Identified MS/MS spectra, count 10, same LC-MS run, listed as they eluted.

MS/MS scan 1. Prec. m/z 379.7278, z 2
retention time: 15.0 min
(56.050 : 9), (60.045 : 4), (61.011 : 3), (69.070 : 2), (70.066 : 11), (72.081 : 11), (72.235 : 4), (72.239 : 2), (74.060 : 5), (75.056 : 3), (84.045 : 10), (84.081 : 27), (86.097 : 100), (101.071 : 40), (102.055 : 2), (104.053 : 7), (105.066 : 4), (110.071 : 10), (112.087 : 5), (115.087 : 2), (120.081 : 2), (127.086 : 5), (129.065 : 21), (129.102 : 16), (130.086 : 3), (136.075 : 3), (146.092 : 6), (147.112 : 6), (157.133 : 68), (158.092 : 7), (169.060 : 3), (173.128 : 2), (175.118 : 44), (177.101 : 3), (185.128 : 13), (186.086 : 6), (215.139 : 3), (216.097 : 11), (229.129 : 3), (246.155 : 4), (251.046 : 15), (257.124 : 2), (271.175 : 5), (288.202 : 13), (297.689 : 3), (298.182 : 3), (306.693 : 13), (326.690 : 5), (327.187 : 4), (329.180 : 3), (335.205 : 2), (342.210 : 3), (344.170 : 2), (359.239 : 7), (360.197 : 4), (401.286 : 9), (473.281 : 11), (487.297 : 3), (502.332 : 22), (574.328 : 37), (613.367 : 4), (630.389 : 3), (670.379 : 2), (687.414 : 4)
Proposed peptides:
* AGQTLLR [high]
Mods: none
Bond coverage: 6 of 6
From protein: Putative Universal stress protein (NITMOv2_3861, A0A0K2GH07)
Order not fixed by the main ion series: none
Interpreted peaks: 74.060 = Imm-T, 84.045 = Imm-Q-NH3, 86.097 = Imm-L/I, 101.071 = a2, 112.087 = Imm-R-NH3, 129.065 = b2, 158.092 = y1-NH3, 175.118 = y1, 186.086 = internal GQ, 215.139 = internal TL, 229.129 = a3, 257.124 = b3, 271.175 = y2-NH3, 288.202 = y2, 306.693 = y5-H2O²⁺, 335.205 = y6-H2O²⁺, 401.286 = y3, 502.332 = y4, 613.367 = y5-NH3, 630.389 = y5, 670.379 = y6-NH3, 687.414 = y6

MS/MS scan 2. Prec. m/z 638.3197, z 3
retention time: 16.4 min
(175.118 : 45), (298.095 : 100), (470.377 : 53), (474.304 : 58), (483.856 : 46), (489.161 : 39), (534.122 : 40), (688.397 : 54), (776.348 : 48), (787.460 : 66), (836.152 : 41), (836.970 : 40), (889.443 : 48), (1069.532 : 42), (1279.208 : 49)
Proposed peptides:
* C(+57.02)HDGADKTQIVVDAQKK [fairly high]
Mods: carbamidomethylation on C1
Bond coverage: 4 of 16
From protein: Uncharacterized protein (NITMOv2_3625, A0A0K2GHC7)
Order not fixed by the main ion series: C1-H2, D3-I10, V12-D13, A14-K17
Interpreted peaks: 298.095 = b2, 474.304 = y4, 688.397 = y6, 787.460 = y7

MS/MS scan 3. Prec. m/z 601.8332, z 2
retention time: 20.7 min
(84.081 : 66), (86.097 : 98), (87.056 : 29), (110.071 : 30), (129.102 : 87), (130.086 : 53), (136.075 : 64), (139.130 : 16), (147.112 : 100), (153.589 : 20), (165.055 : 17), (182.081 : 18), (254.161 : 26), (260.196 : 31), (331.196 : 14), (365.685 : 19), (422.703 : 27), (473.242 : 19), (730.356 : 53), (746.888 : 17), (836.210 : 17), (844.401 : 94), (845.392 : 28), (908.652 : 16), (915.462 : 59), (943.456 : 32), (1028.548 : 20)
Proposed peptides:
* RPQGYQNVLK [high]
Mods: none
Bond coverage: 5 of 9
From protein: Putative NADH-quinone oxidoreductase, subunit G (NITMOv2_0163, A0A0K2G6N0)
Order not fixed by the main ion series: R1-P2, Q3-Q6
Interpreted peaks: 84.081 = Imm-K-NH3, 86.097 = Imm-L/I, 87.056 = Imm-N, 129.102 = y1-H2O, 130.086 = y1-NH3, 136.075 = Imm-Y, 147.112 = y1, 254.161 = b2, 260.196 = y2, 365.685 = b6²⁺, 422.703 = b7²⁺, 730.356 = b6, 844.401 = b7, 943.456 = b8

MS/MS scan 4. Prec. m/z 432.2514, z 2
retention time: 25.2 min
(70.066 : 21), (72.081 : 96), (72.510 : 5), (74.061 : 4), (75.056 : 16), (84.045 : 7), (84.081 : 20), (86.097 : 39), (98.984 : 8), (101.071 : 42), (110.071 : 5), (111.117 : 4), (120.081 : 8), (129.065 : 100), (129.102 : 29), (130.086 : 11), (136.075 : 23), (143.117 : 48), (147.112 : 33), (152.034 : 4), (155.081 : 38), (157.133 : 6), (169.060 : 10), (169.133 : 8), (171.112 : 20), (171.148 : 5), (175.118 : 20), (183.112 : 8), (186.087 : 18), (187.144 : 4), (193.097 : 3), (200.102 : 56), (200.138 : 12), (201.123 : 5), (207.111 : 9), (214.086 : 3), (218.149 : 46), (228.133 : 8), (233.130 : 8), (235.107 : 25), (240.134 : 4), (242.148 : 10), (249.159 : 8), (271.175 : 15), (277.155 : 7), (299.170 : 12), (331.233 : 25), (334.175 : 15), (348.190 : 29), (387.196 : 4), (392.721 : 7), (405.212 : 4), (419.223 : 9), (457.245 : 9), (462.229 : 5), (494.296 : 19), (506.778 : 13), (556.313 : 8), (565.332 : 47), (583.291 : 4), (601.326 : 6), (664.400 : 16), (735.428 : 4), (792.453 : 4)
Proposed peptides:
* AGAVAYLAK [high]
Mods: none
Bond coverage: 8 of 8
From protein: Putative Fimbriae Z protein (NITMOv2_3919, A0A0K2GHG9)
Order not fixed by the main ion series: none
Interpreted peaks: 72.081 = Imm-V, 84.081 = Imm-K-NH3, 86.097 = Imm-L/I, 101.071 = a2, 129.065 = b2, 129.102 = y1-H2O, 130.086 = y1-NH3, 136.075 = Imm-Y, 143.117 = internal AV-CO, 147.112 = y1, 171.112 = internal AV, 200.102 = b3, 200.138 = y2-H2O, 201.123 = y2-NH3, 207.111 = internal AY-CO, 218.149 = y2, 228.133 = internal GAV, 235.107 = internal AY, 242.148 = internal AVA, 249.159 = internal YL-CO, 271.175 = a4, 277.155 = internal YL, 299.170 = b4, 331.233 = y3, 334.175 = internal VAY, 348.190 = internal AYL, 405.212 = internal AVAY, 494.296 = y4, 565.332 = y5, 664.400 = y6, 792.453 = y8

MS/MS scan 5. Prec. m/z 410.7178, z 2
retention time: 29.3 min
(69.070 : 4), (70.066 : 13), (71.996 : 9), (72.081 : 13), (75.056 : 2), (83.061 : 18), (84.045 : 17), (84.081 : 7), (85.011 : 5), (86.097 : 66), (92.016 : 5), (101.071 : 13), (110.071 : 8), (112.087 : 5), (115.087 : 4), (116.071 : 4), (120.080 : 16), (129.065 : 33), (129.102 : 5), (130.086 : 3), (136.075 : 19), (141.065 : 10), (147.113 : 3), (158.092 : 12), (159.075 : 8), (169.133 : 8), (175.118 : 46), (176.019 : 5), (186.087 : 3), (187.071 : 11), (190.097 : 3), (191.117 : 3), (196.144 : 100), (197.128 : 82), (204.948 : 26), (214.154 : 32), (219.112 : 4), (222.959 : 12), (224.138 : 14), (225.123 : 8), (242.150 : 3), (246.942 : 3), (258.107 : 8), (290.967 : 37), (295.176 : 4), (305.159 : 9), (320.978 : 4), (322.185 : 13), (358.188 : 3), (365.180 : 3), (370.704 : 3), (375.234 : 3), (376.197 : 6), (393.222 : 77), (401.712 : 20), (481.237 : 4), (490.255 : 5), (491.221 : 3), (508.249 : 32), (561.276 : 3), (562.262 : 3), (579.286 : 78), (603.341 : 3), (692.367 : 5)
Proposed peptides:
* QIADAFR [high]
Mods: none
Bond coverage: 6 of 6
From protein: Plasmid stabilization system protein (NITMOv2_1736, A0A0K2GB09)
Order not fixed by the main ion series: none
Interpreted peaks: 84.045 = Imm-Q-NH3, 86.097 = Imm-L/I, 101.071 = a1, 112.087 = Imm-R-NH3, 120.080 = Imm-F, 158.092 = y1-NH3, 159.075 = internal AD-CO, 175.118 = y1, 187.071 = internal AD, 191.117 = internal AF-CO, 214.154 = a2, 219.112 = internal AF, 224.138 = b2-H2O, 225.123 = b2-NH3, 242.150 = b2, 258.107 = internal ADA, 295.176 = b3-H2O, 305.159 = y2-NH3, 322.185 = y2, 376.197 = y3-NH3, 393.222 = y3, 401.712 = precursor-H2O²⁺, 481.237 = b5-H2O, 491.221 = y4-NH3, 508.249 = y4, 561.276 = y5-H2O, 562.262 = y5-NH3, 579.286 = y5, 692.367 = y6

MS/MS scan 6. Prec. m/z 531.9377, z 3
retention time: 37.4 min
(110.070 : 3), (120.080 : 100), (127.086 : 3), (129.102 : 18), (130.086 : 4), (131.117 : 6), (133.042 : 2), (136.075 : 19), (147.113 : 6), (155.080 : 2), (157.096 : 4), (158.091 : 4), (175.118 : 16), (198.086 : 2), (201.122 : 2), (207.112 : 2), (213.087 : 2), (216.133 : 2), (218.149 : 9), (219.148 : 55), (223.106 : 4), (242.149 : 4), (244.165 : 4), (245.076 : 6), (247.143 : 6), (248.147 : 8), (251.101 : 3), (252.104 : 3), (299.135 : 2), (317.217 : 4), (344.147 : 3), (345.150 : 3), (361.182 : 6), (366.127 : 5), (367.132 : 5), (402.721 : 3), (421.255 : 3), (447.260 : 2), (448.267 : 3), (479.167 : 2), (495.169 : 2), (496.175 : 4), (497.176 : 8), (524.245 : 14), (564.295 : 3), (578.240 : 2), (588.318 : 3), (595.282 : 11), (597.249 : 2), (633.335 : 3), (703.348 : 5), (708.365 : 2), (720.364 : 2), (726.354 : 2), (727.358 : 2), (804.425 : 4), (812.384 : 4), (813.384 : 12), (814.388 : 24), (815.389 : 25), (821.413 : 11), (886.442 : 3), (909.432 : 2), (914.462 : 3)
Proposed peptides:
* SKLVC(+57.02)PSNLAYGER [high]
Mods: carbamidomethylation on C5
Bond coverage: 8 of 13
From protein: Peptidyl-prolyl cis-trans isomerase (fkpA, A0A0K2GB55)
Order not fixed by the main ion series: S1-K2, L3-C5, S7-N8, G12-E13
Interpreted peaks: 133.042 = Imm-C(cam), 136.075 = Imm-Y, 158.091 = y1-NH3, 175.118 = y1, 216.133 = b2, 361.182 = y3, 524.245 = y4, 588.318 = b5, 595.282 = y5, 708.365 = y6, 886.442 = b8, 909.432 = y8
Likely co-fragmented peptide: LQTSPDFVR [z=2] - 242.149 = b2, 421.255 = y3, 633.335 = y5, 720.364 = y6, 821.413 = y7

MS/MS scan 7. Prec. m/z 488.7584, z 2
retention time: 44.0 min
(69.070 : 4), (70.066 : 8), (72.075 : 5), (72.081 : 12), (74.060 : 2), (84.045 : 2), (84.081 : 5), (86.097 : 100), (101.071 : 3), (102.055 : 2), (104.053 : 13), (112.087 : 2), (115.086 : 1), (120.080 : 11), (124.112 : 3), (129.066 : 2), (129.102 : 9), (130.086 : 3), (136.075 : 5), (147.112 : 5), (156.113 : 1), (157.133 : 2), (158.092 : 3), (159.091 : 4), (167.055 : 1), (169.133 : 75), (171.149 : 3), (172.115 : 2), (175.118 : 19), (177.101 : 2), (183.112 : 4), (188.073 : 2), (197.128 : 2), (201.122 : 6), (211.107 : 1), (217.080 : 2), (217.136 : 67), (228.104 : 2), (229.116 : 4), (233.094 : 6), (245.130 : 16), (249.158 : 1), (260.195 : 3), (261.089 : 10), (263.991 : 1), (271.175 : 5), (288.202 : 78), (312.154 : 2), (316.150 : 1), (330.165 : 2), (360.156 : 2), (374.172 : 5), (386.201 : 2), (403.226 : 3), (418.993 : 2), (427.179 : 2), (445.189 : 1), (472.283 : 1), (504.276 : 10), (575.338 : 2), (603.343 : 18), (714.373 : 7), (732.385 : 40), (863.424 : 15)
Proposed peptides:
* IMEVTDLR [high]
Mods: none
Bond coverage: 7 of 7
From protein: Uncharacterized protein (NITMOv2_0848, A0A0K2G8J3)
Order not fixed by the main ion series: none
Interpreted peaks: 72.081 = Imm-V, 74.060 = Imm-T, 84.045 = Imm-E-H2O, 86.097 = Imm-L/I, 102.055 = Imm-E, 104.053 = Imm-M, 112.087 = Imm-R-NH3, 158.092 = y1-NH3, 175.118 = y1, 183.112 = internal VT-H2O, 201.122 = internal VT, 211.107 = internal EV-H2O, 217.080 = internal TD, 217.136 = a2, 229.116 = internal EV, 233.094 = internal ME-CO, 245.130 = b2, 261.089 = internal ME, 271.175 = y2-NH3, 288.202 = y2, 312.154 = internal EVT-H2O, 316.150 = internal VTD, 330.165 = internal EVT, 360.156 = internal MEV, 374.172 = b3, 386.201 = y3-NH3, 403.226 = y3, 445.189 = internal EVTD, 504.276 = y4, 603.343 = y5, 714.373 = y6-H2O, 732.385 = y6, 863.424 = y7

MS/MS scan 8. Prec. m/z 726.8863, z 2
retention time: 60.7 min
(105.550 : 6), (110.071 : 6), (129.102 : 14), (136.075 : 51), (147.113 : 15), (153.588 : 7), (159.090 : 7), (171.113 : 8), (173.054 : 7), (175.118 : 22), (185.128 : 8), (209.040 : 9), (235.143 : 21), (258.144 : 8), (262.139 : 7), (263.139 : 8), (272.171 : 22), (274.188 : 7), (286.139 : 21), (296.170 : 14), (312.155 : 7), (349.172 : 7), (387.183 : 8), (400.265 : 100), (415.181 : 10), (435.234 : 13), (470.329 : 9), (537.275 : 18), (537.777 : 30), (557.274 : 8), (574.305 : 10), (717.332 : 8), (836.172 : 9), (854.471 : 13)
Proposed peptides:
* DGLEALEPLDPRK [high]
Mods: none
Bond coverage: 6 of 12
From protein: Putative Deoxyhypusine synthase (NITMOv2_4302, A0A0K2GII3)
Order not fixed by the main ion series: D1-G2, A5-L6, E7-D10, P11-R12
Interpreted peaks: 129.102 = y1-H2O, 147.113 = y1, 173.054 = b2, 258.144 = a3, 286.139 = b3, 400.265 = y3, 415.181 = b4, 854.471 = y7

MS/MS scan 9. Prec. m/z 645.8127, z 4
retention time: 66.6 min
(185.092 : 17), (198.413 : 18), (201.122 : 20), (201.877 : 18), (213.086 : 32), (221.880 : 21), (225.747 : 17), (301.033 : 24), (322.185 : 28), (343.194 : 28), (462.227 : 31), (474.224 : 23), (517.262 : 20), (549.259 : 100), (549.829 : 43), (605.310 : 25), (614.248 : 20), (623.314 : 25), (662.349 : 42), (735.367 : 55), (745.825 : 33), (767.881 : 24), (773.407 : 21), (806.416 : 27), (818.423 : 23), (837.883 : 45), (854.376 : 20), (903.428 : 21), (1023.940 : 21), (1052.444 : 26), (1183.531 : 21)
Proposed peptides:
* LAHEATPNPDDRELDMLLSTGER [fairly high]
Mods: none
Bond coverage: 7 of 22
From protein: Aspartokinase (lysC, A0A0K2GIY5)
Order not fixed by the main ion series: L1-H3, E4-T6, P7-D10, D11-D15, M16-L17, T20-R23
Interpreted peaks: 322.185 = b3, 462.227 = y4, 549.259 = y5, 623.314 = b6, 662.349 = y6, 767.881 = y13²⁺, 837.883 = b15²⁺

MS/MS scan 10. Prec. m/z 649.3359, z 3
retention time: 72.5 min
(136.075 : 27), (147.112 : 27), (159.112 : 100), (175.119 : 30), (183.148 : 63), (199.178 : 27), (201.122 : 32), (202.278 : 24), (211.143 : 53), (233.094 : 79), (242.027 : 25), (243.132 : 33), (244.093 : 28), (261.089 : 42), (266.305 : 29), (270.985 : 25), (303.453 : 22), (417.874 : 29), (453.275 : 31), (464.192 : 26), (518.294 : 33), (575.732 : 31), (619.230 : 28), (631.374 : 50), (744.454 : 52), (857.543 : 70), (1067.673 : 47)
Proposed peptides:
* MEC(+57.02)SLEEPLILINEKK [fairly high]
Mods: carbamidomethylation on C3
Bond coverage: 7 of 15
From protein: Chaperonin GroEL (groEL, A0A0K2G9S5)
Order not fixed by the main ion series: M1-E2, C3-E7, P8-L9, N13-K15
Interpreted peaks: 147.112 = y1, 233.094 = a2, 261.089 = b2, 518.294 = y4, 631.374 = y5, 744.454 = y6, 857.543 = y7, 1067.673 = y9

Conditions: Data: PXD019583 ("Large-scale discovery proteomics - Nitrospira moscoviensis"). Source species: Nitrospira moscoviensis. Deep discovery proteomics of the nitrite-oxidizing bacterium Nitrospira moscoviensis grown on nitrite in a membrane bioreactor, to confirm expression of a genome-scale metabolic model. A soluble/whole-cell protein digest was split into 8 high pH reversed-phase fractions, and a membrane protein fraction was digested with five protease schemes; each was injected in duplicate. Experimental condition: run type: fraction series; strain: M-1; genome: NZ_CP011801.1; material: cells; medium: NOB mineral salts medium with nitrite; setting: membrane bioreactor, steady state; extract: soluble protein fraction, high pH reversed-phase fractionated; fraction: high pH fraction 3. Peptides were generated by digestion with trypsin. Which instrument? Q Exactive.